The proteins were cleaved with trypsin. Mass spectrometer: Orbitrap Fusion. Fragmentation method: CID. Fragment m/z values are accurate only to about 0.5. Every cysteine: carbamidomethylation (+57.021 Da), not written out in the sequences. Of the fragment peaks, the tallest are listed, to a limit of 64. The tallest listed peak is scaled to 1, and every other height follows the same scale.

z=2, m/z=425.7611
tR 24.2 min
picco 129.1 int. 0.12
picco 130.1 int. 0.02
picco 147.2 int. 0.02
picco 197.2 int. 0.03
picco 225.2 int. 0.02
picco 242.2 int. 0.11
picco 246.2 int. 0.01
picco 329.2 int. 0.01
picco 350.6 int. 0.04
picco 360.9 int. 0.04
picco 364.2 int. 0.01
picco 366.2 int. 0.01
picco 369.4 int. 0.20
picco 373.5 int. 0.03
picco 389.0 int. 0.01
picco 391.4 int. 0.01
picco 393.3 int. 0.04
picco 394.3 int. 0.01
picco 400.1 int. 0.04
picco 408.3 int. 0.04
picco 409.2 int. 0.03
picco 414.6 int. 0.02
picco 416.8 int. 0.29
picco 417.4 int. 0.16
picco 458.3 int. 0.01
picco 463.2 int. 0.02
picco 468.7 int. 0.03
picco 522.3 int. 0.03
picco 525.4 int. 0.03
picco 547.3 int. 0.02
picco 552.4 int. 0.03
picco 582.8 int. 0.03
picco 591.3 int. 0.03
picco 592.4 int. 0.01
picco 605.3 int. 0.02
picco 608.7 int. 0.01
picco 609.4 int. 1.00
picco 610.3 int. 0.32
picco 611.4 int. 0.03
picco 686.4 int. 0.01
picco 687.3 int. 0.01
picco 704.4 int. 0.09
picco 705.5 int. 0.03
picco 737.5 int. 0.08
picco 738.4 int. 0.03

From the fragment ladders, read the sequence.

Taking the precursor at m/z 425.7611 with its charge of 2+, we get a neutral mass of 849.508 Da.

y ladder from the C-terminus, baseline water + proton = 19.018:
y1 147.2: +128.2 = K/Q
y2 246.2: +99.0 = V
y3 393.3: +147.1 = F
y4 522.3: +129.0 = E
y5 609.4: +87.1 = S
y6 737.5: +128.1 = K/Q
Gap from the last y ion to MH+: 113.0 = L/I

The b ions, taken from the N-terminus, build up from a proton (1.007):
b2 242.2: +241.2 = a gap consistent with K/Q + L/I
b4 458.3: +216.1 = a gap consistent with D + T, or E + S
b6 704.4: +246.1 = a gap consistent with D + M, or F + V, or M(+15.99) + V
MH+ minus water minus the last b ion: 128.1 = K/Q

The peptide matched here is LKSEFVK; its mass is calculated as 849.496 Da. The mass differences alone cannot distinguish L from I or K from Q.

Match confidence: secure
Peak assignments: y1-H2O+ at 129.1 | y1+ at 147.2 | b2+ at 242.2 | y2+ at 246.2 | y6++ at 369.4 | y3+ at 393.3 | y3+ iso1 at 394.3 | precursor-H2O++ at 416.8 | b4+ at 458.3 | y4+ at 522.3 | y5-H2O+ at 591.3 | y5+ at 609.4 | y5+ iso1 at 610.3 | b6+ at 704.4 | b6+ iso1 at 705.5 | y6+ at 737.5 | y6+ iso1 at 738.4